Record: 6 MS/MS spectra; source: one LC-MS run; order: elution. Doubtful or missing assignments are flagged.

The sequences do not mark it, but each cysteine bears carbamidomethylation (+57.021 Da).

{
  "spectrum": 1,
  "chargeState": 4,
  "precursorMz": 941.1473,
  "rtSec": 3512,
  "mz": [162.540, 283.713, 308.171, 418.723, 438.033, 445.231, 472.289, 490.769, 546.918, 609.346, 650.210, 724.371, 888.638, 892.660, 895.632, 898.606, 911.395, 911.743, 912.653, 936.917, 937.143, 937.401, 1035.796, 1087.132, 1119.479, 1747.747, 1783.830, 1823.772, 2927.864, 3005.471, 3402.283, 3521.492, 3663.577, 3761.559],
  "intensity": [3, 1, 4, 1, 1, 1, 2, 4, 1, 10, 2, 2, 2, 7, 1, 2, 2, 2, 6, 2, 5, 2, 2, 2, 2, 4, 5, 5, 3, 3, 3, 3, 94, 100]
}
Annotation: nothing assigned
Sequences that fit: no confident match
Measured neutral mass: 3760.560 Da

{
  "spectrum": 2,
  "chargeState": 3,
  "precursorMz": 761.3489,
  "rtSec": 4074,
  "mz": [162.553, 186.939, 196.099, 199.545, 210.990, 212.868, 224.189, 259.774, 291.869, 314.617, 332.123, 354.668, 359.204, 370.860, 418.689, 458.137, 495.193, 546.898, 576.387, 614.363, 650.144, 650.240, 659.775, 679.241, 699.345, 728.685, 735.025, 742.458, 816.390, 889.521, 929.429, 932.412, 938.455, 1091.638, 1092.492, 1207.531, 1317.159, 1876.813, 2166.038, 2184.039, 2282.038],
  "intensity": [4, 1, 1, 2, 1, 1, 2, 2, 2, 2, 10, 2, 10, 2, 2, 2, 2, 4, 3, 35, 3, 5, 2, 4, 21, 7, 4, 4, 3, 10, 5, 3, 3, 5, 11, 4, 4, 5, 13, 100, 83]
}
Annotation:
- y6, 614.36
- y7, 742.46
- y8, 889.52
- y10, 1091.64
- parent-H3PO4+++, 728.69
- parent, 2282.04
Sequences that fit:
1. RS[+79.9663]SSSNTEMMTTFKPALSAR (prob. 0.10)
2. RSSSS[+79.9663]NTEMMTTFKPALSAR (prob. 0.10)
3. RSSS[+79.9663]SNTEMMTTFKPALSAR (prob. 0.10)
4. RSS[+79.9663]SSNTEMMTTFKPALSAR (prob. 0.10)
The peaks do not settle the modification site.
Measured neutral mass: 2281.025 Da

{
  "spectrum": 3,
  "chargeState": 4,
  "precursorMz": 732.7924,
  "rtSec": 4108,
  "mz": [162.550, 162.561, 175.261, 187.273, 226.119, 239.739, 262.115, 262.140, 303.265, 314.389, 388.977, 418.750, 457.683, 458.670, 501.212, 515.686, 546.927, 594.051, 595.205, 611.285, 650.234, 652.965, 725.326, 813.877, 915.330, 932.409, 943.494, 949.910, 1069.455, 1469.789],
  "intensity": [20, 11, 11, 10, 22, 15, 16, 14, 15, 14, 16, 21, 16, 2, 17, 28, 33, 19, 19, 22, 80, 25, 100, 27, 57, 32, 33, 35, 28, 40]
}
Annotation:
- y2, 262.14
- y4, 611.29
- y5, 725.33
- y15++, 949.91
- b8, 915.33
- b9++, 515.69
- y13-H3PO4++, 813.88
Sequences that fit:
1. IGHHS[+79.9663]TSDDSSAYRS[+79.9663]VDEVNYWDK (prob. 0.20)
2. IGHHSTS[+79.9663]DDSSAYRS[+79.9663]VDEVNYWDK (prob. 0.20)
3. IGHHST[+79.9663]SDDSSAYRS[+79.9663]VDEVNYWDK (prob. 0.10)
The peaks do not settle the modification site.
Measured neutral mass: 2927.140 Da

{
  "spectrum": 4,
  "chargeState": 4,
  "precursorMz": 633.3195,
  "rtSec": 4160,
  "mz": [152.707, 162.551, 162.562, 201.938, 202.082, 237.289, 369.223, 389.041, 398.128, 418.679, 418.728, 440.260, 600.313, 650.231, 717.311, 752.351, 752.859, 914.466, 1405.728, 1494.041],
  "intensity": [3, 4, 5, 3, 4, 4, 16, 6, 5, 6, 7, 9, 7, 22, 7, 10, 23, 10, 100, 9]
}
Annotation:
- y3, 369.22
- y4, 440.26
- y14++, 752.35
- b5, 600.31
- b8, 914.47
- y14-H3PO4, 1405.73
- NS internal, 202.08
Sequences that fit:
1. VSHYIINSISSNRQS[+79.9663]GPGLAPPR (prob. 0.25)
2. VSHYIINSISS[+79.9663]NRQSGPGLAPPR (prob. 0.20)
3. VSHYIINSIS[+79.9663]SNRQSGPGLAPPR (prob. 0.10)
The peaks do not settle the modification site.
Measured neutral mass: 2529.249 Da

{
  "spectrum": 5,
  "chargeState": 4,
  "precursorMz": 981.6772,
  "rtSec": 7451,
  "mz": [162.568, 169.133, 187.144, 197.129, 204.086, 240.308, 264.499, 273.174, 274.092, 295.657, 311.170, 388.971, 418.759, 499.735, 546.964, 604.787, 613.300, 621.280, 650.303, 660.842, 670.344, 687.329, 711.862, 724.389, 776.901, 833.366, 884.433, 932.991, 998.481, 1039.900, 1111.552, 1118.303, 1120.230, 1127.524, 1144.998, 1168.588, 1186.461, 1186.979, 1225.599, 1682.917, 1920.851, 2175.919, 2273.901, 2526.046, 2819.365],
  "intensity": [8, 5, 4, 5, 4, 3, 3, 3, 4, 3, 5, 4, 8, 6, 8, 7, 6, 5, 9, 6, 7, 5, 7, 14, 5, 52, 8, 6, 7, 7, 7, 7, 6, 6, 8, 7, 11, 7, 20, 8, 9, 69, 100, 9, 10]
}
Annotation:
- y5, 621.28
- y7, 833.37
- y19++, 1186.46
- b7, 724.39
- b8, 884.43
- b9, 998.48
- b9++, 499.74
- b10, 1111.55
- b11, 1225.60
- b11++, 613.30
- b14++, 776.90
- b20++, 1168.59
- y19-H3PO4, 2273.90
- b2-H2O, 197.13
- b11-NH3++, 604.79
- b12-H2O++, 660.84
- b13-NH3++, 711.86
- a2, 187.14
Sequences that fit:
1. TLTHSAICNLNITLPVYS[+79.9663]KESDS[+79.9663]EQEPDEETSR (prob. 0.25)
2. TLTHSAICNLNITLPVYSKES[+79.9663]DS[+79.9663]EQEPDEETSR (prob. 0.20)
3. TLTHSAICNLNITLPVYS[+79.9663]KES[+79.9663]DSEQEPDEETSR (prob. 0.15)
4. TLTHSAICNLNITLPVY[+79.9663]SKESDS[+79.9663]EQEPDEETSR (prob. 0.10)
The peaks do not settle the modification site.
Measured neutral mass: 3922.680 Da

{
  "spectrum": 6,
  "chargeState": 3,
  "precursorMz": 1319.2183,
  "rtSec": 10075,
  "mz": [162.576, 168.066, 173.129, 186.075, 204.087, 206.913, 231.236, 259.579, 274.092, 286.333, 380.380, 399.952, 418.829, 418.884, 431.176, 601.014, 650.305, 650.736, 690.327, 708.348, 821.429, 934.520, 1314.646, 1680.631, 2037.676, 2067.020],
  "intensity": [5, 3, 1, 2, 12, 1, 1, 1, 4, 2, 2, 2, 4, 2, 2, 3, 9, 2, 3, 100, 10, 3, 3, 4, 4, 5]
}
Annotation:
- y6, 708.35
- y7, 821.43
- y8, 934.52
- b4, 431.18
- y6-H2O, 690.33
- a2, 173.13
Sequences that fit:
1. SIDDLPEWNFDGSSTYQSEGSNS[+79.9663]DM[+15.9949]YLIPSAMFR (prob. 0.10)
2. SIDDLPEWNFDGSSTYQSEGS[+79.9663]NSDM[+15.9949]YLIPSAMFR (prob. 0.10)
3. SIDDLPEWNFDGSSTYQS[+79.9663]EGSNSDM[+15.9949]YLIPSAMFR (prob. 0.10)
4. SIDDLPEWNFDGS[+79.9663]STYQSEGSNSDM[+15.9949]YLIPSAMFR (prob. 0.05)
The peaks do not settle the modification site.
Measured neutral mass: 3954.633 Da

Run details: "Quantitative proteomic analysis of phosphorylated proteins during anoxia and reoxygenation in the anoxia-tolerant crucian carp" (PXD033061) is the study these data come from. Derived from Carassius carassius. The study asks how protein phosphorylation in the brain and liver of the anoxia-tolerant crucian carp changes during anoxia and reoxygenation. Fish were kept 5 days in normoxia, 5 days in anoxia, or 5 days in anoxia followed by 1 day of reoxygenation, and phosphopeptides were quantified label-free. This deposit holds only brain runs. Recorded for this sample: material: brain; extract: phosphopeptides (TiO2 enrichment). Proteolytic enzyme: trypsin. Acquired on Q Exactive.